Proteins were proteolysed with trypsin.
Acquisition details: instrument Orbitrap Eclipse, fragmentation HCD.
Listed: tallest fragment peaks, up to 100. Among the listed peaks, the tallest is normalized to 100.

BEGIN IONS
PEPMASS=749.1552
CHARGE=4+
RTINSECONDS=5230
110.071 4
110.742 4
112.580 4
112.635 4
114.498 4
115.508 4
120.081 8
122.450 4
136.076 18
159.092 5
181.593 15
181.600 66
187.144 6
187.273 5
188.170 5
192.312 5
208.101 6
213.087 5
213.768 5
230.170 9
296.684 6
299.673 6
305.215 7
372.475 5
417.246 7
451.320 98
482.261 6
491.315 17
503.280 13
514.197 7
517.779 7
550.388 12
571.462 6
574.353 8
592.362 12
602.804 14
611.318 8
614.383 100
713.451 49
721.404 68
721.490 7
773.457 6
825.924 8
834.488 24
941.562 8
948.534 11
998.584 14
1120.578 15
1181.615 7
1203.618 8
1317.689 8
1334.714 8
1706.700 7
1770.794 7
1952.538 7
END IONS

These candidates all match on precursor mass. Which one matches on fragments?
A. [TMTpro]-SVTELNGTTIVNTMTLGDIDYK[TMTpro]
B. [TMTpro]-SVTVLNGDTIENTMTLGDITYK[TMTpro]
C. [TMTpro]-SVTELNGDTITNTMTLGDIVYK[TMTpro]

[TMTpro]-SVTELNGDTITNTMTLGDIVYK[TMTpro], option C. Matches (b and y ions) = 7 for A, 4 for B and 12 for C.

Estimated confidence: 0.99
Peak labels:
451.320 y_1 +K[TMTpro]
614.383 y_2 +Y
713.451 y_3 +V
941.562 y_5 +DI
998.584 y_6 +G
491.315 b_2 +[TMTpro]-SV
592.362 b_3 +T
721.404 b_4 +E
834.488 b_5 +L
948.534 b_6 +N
1120.578 b_8 +GD
1334.714 b_10 +TI
574.353 b_3-H2O
1203.618 b_9-H2O
1317.689 b_10-NH3
136.076 imm(Y)
305.215 whole tag